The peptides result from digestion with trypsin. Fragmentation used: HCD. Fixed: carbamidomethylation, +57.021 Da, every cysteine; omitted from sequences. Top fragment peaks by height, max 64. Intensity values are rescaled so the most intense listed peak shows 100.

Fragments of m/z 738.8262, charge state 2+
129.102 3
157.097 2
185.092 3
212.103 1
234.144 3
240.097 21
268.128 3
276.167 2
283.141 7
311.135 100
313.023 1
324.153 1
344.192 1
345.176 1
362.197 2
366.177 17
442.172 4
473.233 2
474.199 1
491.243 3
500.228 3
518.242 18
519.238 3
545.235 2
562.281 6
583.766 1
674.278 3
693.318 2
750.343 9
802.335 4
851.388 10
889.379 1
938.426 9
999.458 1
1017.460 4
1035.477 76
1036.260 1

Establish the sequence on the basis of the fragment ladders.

The neutral mass calculated from the precursor m/z 738.8262 and charge 2+ is 1475.638 Da.

We read the y series from the C-terminus, starting from water plus a proton (19.018):
y2 234.144: +215.126 = maybe K + S; order not shown
y3 362.197: +128.053 = Q
y4 491.243: +129.046 = E
y5 562.281: +71.038 = A
y6 693.318: +131.037 = M
y7 750.343: +57.025 = G
y8 851.388: +101.045 = T
y9 938.426: +87.038 = S
y10 1035.477: +97.051 = P
From the last y ion to the intact peptide (MH+): 441.17 = a stretch of undetermined residues

Here is the b series, read from the N-terminus and starting from a proton (1.007):
b 240.097: +239.090 = a stretch of undetermined residues
b 311.135: +71.038 = A
b 442.172: +131.037 = M

These steps get as far as [239.090 Da]AMPSTGMAEQ[215.126 Da], leaving the gaps open.

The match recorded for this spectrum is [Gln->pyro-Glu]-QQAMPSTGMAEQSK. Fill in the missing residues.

[Gln->pyro-Glu]-QQ weighs 239.091, for the gap of 239.090.
SK weighs 215.127, for the gap of 215.126.
Total: 1475.638 Da calculated, 1475.638 Da from the precursor.

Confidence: very high, 99%
Annotation:
234.144	y2
362.197	y3
491.243	y4
562.281	y5
693.318	y6
750.343	y7
851.388	y8
938.426	y9
1035.477	y10
518.242	y10²⁺
583.766	y11²⁺
240.097	b2
311.135	b3
442.172	b4
129.102	y1-H2O
344.192	y3-H2O
345.176	y3-NH3
473.233	y4-H2O
1017.460	y10-H2O
212.103	a2
283.141	a3
157.097	int. PS-CO
185.092	int. PS
474.199	int. PSTGM
545.235	int. PSTGMA